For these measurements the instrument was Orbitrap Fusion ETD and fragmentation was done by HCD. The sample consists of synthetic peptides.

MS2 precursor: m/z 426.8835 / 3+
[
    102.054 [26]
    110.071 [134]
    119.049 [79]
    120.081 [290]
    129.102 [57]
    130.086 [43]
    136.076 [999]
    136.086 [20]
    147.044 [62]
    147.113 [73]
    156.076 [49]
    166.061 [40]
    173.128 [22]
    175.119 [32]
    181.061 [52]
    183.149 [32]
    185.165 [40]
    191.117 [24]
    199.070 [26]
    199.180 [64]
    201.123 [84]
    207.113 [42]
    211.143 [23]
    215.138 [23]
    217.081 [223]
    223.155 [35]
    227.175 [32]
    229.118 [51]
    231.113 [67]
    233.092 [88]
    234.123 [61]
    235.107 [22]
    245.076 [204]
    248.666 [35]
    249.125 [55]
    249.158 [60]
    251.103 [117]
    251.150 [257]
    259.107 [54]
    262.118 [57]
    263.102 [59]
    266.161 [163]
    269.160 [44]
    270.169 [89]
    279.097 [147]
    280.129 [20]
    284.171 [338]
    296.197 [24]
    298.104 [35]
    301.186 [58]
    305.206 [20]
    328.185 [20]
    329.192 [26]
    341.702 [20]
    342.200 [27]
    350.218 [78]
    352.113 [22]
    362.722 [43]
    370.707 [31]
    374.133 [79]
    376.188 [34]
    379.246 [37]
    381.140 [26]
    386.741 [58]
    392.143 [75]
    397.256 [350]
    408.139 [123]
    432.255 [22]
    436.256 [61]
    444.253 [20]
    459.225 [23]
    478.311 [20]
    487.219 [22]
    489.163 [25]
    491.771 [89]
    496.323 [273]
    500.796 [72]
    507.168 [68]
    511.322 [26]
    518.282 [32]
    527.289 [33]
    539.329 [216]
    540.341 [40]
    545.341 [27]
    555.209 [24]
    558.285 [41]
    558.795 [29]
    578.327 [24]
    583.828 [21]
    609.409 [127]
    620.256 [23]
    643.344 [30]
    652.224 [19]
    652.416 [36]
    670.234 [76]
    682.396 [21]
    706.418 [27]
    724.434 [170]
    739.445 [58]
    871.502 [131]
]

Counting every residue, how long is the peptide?
It has 10 residues.

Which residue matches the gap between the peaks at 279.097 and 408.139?
The distance between the peaks is 129.042, which fits the residue mass of glutamate (E), 129.043.

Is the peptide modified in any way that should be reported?
No reportable modification.

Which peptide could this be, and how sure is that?
YDEFDLVLHK 99%

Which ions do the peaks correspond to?
102.054 [immonium E], 110.071 [immonium H], 120.081 [immonium F], 129.102 [y1-H2O], 130.086 [y1-NH3], 136.076 [immonium Y], 147.113 [y1], 201.123 [int DL-CO], 217.081 [int DE-CO], 223.155 [int LH-CO], 229.118 [int DL], 235.107 [int FD-CO], 245.076 [int DE], 248.666 [y4++], 251.103 [a2], 251.150 [int LH], 263.102 [int FD], 266.161 [y2-H2O], 279.097 [b2], 284.171 [y2], 305.206 [y5++], 328.185 [int DLV], 350.218 [int VLH], 362.722 [y6++], 374.133 [int DEF-H2O], 376.188 [int FDL], 379.246 [y3-H2O], 392.143 [int DEF], 397.256 [y3], 408.139 [b3], 436.256 [y7++], 478.311 [y4-H2O], 491.771 [y8-H2O++], 496.323 [y4], 507.168 [int DEFD], 555.209 [b4], 558.285 [y9++], 558.795 [y9++ isotope], 609.409 [y5], 652.224 [b5-H2O], 670.234 [b5], 706.418 [y6-H2O], 724.434 [y6], 871.502 [y7]

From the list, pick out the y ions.
y1, y2, y3, y4, y5, y6, y7 and y9.

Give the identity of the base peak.
The ion immonium Y accounts for m/z 136.076: the immonium ion of tyrosine.